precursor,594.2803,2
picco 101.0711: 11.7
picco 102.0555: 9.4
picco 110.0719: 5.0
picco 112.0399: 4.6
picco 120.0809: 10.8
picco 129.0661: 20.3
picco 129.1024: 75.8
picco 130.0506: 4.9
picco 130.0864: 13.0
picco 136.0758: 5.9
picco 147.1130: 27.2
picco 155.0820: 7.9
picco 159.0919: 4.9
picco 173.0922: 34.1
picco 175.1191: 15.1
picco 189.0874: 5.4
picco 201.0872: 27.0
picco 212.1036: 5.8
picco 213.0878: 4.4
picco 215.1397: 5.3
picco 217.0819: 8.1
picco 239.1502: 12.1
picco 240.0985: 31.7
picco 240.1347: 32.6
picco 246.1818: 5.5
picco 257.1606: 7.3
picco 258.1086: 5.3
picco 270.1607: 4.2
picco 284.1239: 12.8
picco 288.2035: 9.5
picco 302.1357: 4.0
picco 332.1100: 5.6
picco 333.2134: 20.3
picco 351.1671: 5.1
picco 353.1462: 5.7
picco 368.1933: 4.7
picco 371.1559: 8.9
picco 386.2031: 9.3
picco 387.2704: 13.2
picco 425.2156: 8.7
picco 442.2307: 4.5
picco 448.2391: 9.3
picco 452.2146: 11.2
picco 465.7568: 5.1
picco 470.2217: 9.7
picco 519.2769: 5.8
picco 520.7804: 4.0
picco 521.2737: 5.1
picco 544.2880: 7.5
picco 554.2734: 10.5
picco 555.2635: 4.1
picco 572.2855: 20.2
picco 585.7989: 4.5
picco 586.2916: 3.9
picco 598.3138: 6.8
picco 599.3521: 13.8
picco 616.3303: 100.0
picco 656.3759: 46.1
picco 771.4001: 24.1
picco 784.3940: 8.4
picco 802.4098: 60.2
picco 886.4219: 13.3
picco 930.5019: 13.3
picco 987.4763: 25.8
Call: AETDDGPDVLR [very strong, 99%]
PTMs: none
Formula: C48H78N14O21
Monoisotopic mass: 1186.5466 Da
Precursor mass error: -0.5 ppm
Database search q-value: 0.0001
Protein: Protein transport protein SEC23 (DPMN_096295, A0A9D4L8G5)
Assignments: 102.0555: imm. E, 173.0922: a2, 175.1191: y1, 201.0872: b2, 284.1239: b3-H2O, 288.2035: y2, 302.1357: b3, 332.1100: int. TDD, 386.2031: y7 2+, 387.2704: y3, 599.3521: y5, 656.3759: y6, 771.4001: y7, 886.4219: y8, 987.4763: y9

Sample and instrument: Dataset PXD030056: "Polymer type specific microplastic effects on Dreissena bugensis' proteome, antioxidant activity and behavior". Sample from Dreissena rostriformis bugensis. Sample conditions: material: digestive gland. Cleaved with trypsin. Instrument: Q Exactive HF-X.